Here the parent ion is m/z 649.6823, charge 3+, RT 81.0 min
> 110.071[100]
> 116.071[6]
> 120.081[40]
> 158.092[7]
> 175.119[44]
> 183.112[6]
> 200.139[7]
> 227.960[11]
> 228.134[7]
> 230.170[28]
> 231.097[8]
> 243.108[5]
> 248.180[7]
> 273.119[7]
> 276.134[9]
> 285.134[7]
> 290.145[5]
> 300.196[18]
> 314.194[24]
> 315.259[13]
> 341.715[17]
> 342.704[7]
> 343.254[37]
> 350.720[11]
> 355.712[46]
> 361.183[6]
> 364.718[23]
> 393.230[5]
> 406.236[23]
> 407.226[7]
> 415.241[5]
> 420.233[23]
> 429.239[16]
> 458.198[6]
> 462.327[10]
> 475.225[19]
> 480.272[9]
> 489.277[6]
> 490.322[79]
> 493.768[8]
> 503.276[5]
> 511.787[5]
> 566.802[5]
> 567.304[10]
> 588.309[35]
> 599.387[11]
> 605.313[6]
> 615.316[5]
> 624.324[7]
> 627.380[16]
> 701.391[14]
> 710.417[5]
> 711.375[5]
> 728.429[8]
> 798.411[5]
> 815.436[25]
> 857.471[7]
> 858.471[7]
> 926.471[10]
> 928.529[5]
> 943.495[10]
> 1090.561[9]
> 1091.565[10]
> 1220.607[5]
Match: (+229.16)-IFHTEFQNLLNADR (prob. 99%)
Chemical formula: C85[13C]4H136N23[15N]O25; Theoretical neutral mass: 1946.0213 Da; Precursor mass error: +1.9 ppm; Cleavages seen: 13 of 13; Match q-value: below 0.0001; Neutral mass: 1946.025 Da; Order taken from the database: none
Interpreted peaks: [(175.119, "y1"), (290.145, "y2"), (361.183, "y3"), (475.225, "y4"), (588.309, "y5"), (701.391, "y6"), (815.436, "y7"), (943.495, "y8"), (1090.561, "y9"), (343.254, "b1"), (490.322, "b2"), (627.380, "b3"), (314.194, "b3²⁺"), (728.429, "b4"), (364.718, "b4²⁺"), (857.471, "b5"), (429.239, "b5²⁺"), (566.802, "b7²⁺"), (158.092, "y1-NH3"), (273.119, "y2-NH3"), (458.198, "y4-NH3"), (798.411, "y7-NH3"), (926.471, "y8-NH3"), (710.417, "b4-H2O"), (355.712, "b4-H2O²⁺"), (420.233, "b5-H2O²⁺"), (493.768, "b6-H2O²⁺"), (615.316, "b8-NH3²⁺"), (315.259, "a1"), (462.327, "a2"), (599.387, "a3"), (200.139, "int. NL-CO"), (228.134, "int. NL"), (231.097, "int. TE"), (243.108, "int. QN"), (276.134, "int. FQ"), (285.134, "int. FH"), (110.071, "immonium H"), (120.081, "immonium F"), (230.170, "cleaved tag"), (858.471, "b5+i"), (1091.565, "y9+i")]

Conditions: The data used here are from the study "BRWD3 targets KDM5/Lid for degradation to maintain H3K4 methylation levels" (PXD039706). Sample: Drosophila melanogaster. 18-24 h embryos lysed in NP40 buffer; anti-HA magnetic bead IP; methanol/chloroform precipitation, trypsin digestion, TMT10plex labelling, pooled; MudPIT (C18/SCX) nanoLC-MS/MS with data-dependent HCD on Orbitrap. Recorded for this sample: material: embryos; time: 18-24 h after egg laying; extract: anti-HA immunoprecipitation; mixed conditions: BRWD3-HA IP and Oregon-R control IP, 3 replicates each. Digestion was done with trypsin. Setup: Orbitrap Fusion, HCD.